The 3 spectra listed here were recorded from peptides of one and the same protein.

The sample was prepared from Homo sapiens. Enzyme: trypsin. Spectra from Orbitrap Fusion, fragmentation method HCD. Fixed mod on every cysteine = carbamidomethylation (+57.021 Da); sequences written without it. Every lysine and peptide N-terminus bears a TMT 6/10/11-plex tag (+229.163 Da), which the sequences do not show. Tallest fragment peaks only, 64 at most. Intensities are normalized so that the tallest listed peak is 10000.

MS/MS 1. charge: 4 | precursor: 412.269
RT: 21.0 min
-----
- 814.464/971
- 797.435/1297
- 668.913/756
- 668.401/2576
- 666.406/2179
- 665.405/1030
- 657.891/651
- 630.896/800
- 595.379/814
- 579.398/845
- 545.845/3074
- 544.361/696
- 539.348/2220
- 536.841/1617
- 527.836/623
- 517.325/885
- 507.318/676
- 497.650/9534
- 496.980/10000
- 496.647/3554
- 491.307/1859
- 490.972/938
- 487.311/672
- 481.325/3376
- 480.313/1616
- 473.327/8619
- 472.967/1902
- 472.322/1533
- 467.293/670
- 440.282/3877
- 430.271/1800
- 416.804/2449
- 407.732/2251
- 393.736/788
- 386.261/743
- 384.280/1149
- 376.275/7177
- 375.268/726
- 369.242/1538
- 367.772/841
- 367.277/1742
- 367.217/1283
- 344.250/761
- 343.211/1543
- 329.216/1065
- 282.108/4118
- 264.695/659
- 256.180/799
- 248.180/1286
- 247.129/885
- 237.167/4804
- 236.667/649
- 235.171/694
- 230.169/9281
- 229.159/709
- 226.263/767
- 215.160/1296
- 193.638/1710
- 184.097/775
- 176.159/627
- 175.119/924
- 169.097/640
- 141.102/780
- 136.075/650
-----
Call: RAVEEVKK [0.99]
Marked peaks: 230.169 = cleaved tag | 376.275 = y_1+ | 440.282 = b_2-NH3+ | 481.325 = y_4++ | 545.845 = y_5++ | 668.401 = b_4-NH3+ | 416.804 = y_3++ | 407.732 = b_5++ | 539.348 = b_3-NH3+ | 193.638 = b_1++ | 536.841 = y_5-H2O++ | 343.211 = b_4++ | 472.322 = y_4-H2O++ | 797.435 = b_5-NH3+ | 814.464 = b_5+ | 595.379 = y_6++ | 630.896 = y_7++ | 229.159 = b_2++

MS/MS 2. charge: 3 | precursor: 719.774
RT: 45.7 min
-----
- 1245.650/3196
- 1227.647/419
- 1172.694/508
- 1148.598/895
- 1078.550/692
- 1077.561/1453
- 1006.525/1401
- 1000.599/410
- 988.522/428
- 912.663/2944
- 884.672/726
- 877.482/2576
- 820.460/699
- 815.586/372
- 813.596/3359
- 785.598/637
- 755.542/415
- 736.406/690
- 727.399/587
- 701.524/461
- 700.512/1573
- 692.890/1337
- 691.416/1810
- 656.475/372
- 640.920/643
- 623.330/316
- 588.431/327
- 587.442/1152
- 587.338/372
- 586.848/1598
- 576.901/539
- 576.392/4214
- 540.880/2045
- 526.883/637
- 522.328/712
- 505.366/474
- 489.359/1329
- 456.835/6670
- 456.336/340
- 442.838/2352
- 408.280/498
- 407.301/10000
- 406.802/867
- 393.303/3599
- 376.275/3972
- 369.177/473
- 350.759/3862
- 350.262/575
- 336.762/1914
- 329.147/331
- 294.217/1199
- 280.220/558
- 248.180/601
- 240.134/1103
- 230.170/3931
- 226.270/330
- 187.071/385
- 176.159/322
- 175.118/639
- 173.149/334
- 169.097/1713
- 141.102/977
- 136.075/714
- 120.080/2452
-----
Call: KLLVPAAEGEDSLK [0.99]
Marked peaks: 407.301 = b_3++ | 456.835 = b_4++ | 576.392 = y_3+ | 376.275 = y_1+ | 230.170 = cleaved tag | 350.759 = b_2++ | 813.596 = b_3+ | 1245.650 = y_10+ | 912.663 = b_4+ | 877.482 = y_6+ | 540.880 = b_6++ | 691.416 = y_4+ | 169.097 = int PA | 700.512 = b_2+ | 1077.561 = y_8+ | 1006.525 = y_7+ | 489.359 = y_2+ | 294.217 = b_1++ | 240.134 = int PAA | 141.102 = int PA-CO | 1148.598 = y_9+ | 884.672 = a_4+ | 820.460 = y_5+ | 640.920 = b_8++ | 785.598 = a_3+ | 505.366 = b_5++ | 369.177 = int PAAE | 988.522 = y_7-H2O+ | 1227.647 = y_10-H2O+ | 187.071 = int EG | 329.147 = int AAEG | 623.330 = y_10++

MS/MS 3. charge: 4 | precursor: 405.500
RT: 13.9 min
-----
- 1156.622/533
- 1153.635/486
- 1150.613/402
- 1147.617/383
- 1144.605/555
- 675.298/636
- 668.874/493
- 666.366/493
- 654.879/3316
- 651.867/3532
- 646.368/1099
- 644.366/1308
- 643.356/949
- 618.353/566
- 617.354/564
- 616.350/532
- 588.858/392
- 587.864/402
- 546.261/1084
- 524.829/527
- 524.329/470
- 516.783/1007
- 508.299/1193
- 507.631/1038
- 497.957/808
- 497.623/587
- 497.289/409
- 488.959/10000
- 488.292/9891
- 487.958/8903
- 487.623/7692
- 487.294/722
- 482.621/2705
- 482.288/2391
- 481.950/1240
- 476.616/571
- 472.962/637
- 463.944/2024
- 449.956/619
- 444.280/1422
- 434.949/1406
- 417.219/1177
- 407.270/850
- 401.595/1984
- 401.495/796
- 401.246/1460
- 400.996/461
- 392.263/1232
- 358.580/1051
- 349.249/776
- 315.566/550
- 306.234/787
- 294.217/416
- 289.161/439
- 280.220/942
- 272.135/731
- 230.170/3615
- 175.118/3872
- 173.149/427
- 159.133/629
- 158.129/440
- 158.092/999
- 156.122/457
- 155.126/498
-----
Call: KKEEQNR [0.99]
Marked peaks: 175.118 = y_1+ | 230.170 = cleaved tag | 401.595 = b_4+++ | 401.246 = prec-NH3++++ | 444.280 = b_5+++ | 417.219 = y_3+ | 546.261 = y_4+ | 358.580 = b_3+++ | 516.783 = y_6++ | 158.092 = y_1-NH3+ | 401.495 = prec-NH3++++ isotope | 272.135 = y_2-NH3+ | 675.298 = y_5+ | 315.566 = b_2+++ | 400.996 = prec-H2O++++ | 289.161 = y_2+ | 294.217 = b_1++

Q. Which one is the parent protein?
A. KH domain-containing RNA-binding protein QKI (QKI, Q96PU8).

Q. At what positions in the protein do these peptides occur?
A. KKEEQNR (133-139), RAVEEVKK (170-177), KLLVPAAEGEDSLK (177-190).

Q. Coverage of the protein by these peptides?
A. 28 of 341 amino acid residues (8%).